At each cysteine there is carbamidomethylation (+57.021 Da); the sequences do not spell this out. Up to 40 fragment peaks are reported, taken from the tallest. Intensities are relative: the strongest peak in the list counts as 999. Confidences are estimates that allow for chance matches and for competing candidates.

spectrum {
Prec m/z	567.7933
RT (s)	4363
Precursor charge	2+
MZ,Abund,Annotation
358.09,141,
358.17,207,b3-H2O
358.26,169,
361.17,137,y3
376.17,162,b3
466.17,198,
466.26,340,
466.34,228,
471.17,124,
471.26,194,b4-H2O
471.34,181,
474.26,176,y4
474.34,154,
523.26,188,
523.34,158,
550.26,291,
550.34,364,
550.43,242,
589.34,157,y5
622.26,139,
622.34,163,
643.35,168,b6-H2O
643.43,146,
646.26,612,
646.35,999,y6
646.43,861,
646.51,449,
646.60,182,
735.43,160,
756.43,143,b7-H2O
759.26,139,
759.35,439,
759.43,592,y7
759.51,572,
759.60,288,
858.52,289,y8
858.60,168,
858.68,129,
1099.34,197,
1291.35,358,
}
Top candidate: EFVLGDIEGR
Assignment confidence: very strong
Also possible: none close
PTMs: none | Chemical formula: C50H79N13O17 | Calculated mass: 1133.5717 Da | Mass error: +0.3 ppm | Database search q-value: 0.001 | Residues whose order the peaks leave open: E1-F2, E8-R10

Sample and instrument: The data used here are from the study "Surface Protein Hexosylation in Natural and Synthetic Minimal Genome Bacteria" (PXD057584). Organisms in this study: Mycoplasmoides genitalium G37 and Mycoplasma mycoides subsp. capri str. GM12. Digestion was done with trypsin. Mass spectrometer: LTQ Orbitrap Velos Pro. The fragment scans are low resolution (about ±0.5 m/z).